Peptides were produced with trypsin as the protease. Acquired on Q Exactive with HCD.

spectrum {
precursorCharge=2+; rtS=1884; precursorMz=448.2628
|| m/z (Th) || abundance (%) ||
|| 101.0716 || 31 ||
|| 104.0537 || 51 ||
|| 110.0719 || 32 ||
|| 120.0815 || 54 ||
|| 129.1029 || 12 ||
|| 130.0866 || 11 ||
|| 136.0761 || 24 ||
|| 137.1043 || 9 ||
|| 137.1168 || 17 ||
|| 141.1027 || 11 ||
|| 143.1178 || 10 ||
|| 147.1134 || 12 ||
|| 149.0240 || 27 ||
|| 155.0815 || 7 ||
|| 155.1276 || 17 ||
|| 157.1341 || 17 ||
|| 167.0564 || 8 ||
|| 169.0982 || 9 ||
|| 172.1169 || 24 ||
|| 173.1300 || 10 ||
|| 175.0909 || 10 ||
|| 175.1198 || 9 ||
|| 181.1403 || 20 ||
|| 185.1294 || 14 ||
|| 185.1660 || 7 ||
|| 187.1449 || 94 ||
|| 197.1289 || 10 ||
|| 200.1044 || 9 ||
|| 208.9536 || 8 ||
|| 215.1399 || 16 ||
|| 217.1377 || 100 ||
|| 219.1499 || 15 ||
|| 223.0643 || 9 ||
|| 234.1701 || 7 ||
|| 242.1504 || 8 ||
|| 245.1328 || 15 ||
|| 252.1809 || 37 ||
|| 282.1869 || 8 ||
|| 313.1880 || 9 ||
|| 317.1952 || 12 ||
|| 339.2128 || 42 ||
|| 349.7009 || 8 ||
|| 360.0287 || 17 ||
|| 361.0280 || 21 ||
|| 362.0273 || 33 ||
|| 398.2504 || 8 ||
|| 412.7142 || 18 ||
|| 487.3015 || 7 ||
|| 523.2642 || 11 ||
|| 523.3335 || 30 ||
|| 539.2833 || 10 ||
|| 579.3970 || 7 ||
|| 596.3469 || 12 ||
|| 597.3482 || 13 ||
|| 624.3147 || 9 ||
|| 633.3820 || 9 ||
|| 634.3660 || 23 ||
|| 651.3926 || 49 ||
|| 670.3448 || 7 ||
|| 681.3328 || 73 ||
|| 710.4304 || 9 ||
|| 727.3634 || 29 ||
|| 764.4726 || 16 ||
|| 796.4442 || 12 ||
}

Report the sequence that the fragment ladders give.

The precursor, m/z 448.2628 with charge state 2+, has neutral mass 894.511 Da.

Series: y; read from: C-terminus; start: water plus a proton (19.018):
y1 155.1276: +136.1098 = K(+8.01)
y2 252.1809: +97.0533 = P
y3 339.2128: +87.0319 = S
y5 523.3335: +184.1207 = a gap that could be A + L/I
y6 651.3926: +128.0591 = Q
y7 764.4726: +113.0800 = L/I
Beyond the last y ion, up to the whole peptide (MH+): 131.05 = M

The steps fix MLQ{184.1207}SPK(+8), where a mass stands for residues that they leave open. L stands for leucine or isoleucine, which have the same mass.

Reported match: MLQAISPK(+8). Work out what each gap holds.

AI accounts for the 184.1207 gap (calc. 184.121).
The whole peptide comes to 894.509 Da, against 894.511 measured.

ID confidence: very likely, 90%
Other candidates: MLQALSPK(+8) (long shot, 10%)
Peak assignments, taking the likeliest candidate: Imm-Q = 101.0716, Imm-M = 104.0537, y1-H2O = 137.1168, y1 = 155.1276, a2 = 217.1377, y2-H2O = 234.1701, b2 = 245.1328, y2 = 252.1809, internal-LQA = 313.1880, y6-H2O²⁺ = 317.1952, y3 = 339.2128, y5 = 523.3335, y6-H2O = 633.3820, y6-NH3 = 634.3660, y6 = 651.3926, y7 = 764.4726